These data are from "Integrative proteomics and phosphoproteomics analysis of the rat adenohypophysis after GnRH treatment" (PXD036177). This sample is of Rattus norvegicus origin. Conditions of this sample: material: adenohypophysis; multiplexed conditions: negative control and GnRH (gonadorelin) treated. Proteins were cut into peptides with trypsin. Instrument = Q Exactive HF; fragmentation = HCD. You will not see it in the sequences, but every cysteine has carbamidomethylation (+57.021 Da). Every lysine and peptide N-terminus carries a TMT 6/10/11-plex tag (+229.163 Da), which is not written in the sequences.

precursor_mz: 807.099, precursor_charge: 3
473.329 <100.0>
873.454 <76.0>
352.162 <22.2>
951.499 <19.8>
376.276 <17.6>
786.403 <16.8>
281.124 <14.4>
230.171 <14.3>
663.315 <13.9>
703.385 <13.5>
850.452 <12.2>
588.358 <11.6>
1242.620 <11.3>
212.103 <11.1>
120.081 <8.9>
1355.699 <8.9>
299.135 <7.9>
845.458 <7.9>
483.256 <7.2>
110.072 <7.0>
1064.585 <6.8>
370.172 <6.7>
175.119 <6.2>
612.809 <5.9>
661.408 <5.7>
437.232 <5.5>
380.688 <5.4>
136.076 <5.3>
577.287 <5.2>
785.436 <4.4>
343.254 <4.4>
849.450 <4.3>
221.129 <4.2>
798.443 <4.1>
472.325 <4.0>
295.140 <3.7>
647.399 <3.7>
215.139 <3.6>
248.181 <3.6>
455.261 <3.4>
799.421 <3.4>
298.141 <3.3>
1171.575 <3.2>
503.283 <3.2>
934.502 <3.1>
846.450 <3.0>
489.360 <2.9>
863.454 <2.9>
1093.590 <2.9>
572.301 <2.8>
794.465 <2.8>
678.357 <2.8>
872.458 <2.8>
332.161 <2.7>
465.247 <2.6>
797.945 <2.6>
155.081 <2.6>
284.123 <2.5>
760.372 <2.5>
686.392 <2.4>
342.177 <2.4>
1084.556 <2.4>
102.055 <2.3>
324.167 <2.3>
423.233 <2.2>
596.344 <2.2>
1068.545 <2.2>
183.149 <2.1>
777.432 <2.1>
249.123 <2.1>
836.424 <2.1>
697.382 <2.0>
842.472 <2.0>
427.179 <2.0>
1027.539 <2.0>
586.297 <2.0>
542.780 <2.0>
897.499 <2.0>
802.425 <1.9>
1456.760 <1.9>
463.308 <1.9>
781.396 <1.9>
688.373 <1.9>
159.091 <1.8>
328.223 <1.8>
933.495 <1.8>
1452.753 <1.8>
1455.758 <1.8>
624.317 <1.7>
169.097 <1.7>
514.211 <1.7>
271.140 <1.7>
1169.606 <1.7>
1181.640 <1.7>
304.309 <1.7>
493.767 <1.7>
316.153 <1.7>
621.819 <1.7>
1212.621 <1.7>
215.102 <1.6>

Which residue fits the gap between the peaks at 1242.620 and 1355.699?
Gap: 113.079 | Match: leucine or isoleucine (L/I) | Residue mass: 113.084

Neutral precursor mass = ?
2418.275 Da, the result of (m/z minus 1.00728) times 3.

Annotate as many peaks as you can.
F immonium at 120.081; int(PG) at 155.081; int(PGG) at 212.103; int(IT) at 215.139; int(TF-CO) at 221.129; tag ion at 230.171; int(TF) at 249.123; int(PGGS) at 299.135; int(LIT) at 328.223; b1+ at 343.254; int(PGGSA) at 370.172; y1+ at 376.276; y2+ at 473.329; int(PGGSAL) at 483.256; b2+ at 503.283; y3+ at 588.358; b3+ at 663.315; y11-NH3++ at 688.373; y4+ at 703.385; b4+ at 760.372; a5+ at 845.458; y5+ at 850.452; b5+ at 873.454; y6-H2O+ at 933.495; y6+ at 951.499; b7+ at 1027.539; y7+ at 1064.585; b8+ at 1084.556; b9+ at 1171.575; b10+ at 1242.620; b11+ at 1355.699

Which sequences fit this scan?
1) ICCPLPGGSALITFDDPK [99%]

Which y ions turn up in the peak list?
y1, y2, y3, y4, y5, y6 and y7.

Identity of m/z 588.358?
The m/z 588.358 peak is y3+, meaning the last 3 residues (DPK), charge 1+.